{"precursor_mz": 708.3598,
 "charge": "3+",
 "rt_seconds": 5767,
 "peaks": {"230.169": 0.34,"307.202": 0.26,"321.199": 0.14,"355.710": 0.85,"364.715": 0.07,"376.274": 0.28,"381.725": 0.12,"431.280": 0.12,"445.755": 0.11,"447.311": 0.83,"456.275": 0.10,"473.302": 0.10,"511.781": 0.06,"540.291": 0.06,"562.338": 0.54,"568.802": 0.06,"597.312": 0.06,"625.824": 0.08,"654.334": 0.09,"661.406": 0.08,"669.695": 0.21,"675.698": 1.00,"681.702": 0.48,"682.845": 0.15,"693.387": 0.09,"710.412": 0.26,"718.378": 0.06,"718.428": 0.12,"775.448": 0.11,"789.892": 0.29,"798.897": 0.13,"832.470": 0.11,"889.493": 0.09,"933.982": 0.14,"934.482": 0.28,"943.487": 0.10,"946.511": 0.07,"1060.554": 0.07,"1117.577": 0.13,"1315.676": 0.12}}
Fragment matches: {"376.27": "y1 +K[TMT6plex]", "447.31": "y2 +A", "562.34": "y3 +D", "661.41": "y4 +V", "718.43": "y5 +G", "775.45": "y6 +G", "832.47": "y7 +G", "889.49": "y8 +G", "946.51": "y9 +G", "1060.55": "y11 +GG", "1117.58": "y12 +G", "1315.68": "y14 +PT", "473.30": "b2 +[TMT6plex]-SR", "321.20": "b4++ +PA", "456.28": "b2-NH3", "710.41": "b5-H3PO4", "355.71": "b5-H3PO4++", "511.78": "b9-H3PO4++", "540.29": "b10-H3PO4++", "568.80": "b11-H3PO4++", "597.31": "b12-H3PO4++", "625.82": "b13-H3PO4++", "654.33": "b14-H3PO4++", "682.85": "b15-H3PO4++", "789.89": "b17-H3PO4++", "675.70": "precursor-H3PO4+++", "230.17": "whole tag"}
Suggested sequence: [TMT6plex]-SRPAS[Phospho]PTGGGGGGGGVDAK[TMT6plex], 0.99
Mods: a TMT 6/10/11-plex tag on the N-terminus, phosphorylation on S5 and a TMT 6/10/11-plex tag on K19; Elemental formula: C79[13C]8H146N25[15N]2O32P; Calculated mass: 2122.0574 Da; Mass error: +0.1 ppm; Share of listed intensity explained: 74%; Protein match: Uncharacterized protein (CHLRE_51g761597v5, A0A2K3CMP6); Protein positions: 1368-1386; Organism: Chlamydomonas reinhardtii; Residues whose order the peaks leave open: S1-R2, P3-A4, P6-T7

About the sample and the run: The material is from Chlamydomonas reinhardtii. The study asks how the kinase CDKL5 (LF5) is activated by LF2 and how its loss changes cilia in Chlamydomonas. Purified flagella from wild type and lf5 mutant cells, along with CDKL5 mutant and rescued strains, were compared by TMT-labelled proteomics and phosphoproteomics. Each run holds a TMT mix of several strains. Sample conditions: method: TMT 6-plex, Q Exactive Plus. The digest was prepared with trypsin. Ion dissociation was performed by HCD.